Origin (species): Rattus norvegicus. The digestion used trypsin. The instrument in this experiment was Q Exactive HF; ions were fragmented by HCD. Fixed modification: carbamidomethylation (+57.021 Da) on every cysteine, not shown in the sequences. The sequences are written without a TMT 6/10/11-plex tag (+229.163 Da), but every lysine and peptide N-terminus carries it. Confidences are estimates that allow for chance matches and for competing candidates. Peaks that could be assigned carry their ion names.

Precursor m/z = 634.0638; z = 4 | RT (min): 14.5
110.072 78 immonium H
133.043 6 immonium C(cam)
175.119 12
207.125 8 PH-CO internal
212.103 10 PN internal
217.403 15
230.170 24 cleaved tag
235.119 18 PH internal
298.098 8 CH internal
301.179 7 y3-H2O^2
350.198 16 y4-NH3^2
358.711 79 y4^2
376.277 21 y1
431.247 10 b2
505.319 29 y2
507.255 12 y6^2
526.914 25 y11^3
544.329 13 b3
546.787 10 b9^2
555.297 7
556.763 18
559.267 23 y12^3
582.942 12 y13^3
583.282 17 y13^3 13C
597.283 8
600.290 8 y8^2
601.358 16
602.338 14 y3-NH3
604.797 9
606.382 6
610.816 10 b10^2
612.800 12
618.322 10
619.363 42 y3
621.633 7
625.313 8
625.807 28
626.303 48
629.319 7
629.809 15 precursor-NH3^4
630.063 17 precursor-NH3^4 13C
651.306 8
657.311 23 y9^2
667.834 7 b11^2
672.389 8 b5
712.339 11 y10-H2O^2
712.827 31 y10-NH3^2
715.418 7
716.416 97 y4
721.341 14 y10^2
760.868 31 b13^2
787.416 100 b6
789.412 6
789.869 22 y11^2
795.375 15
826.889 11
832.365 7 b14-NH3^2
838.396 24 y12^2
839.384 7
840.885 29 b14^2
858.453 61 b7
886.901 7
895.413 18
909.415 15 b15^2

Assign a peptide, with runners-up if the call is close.
SNLGADAPHQNGECHPNEK
Probability: 99%

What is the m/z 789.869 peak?
It is y11^2 at m/z 789.869: the last 11 residues (HQNGECHPNEK), charge 2+.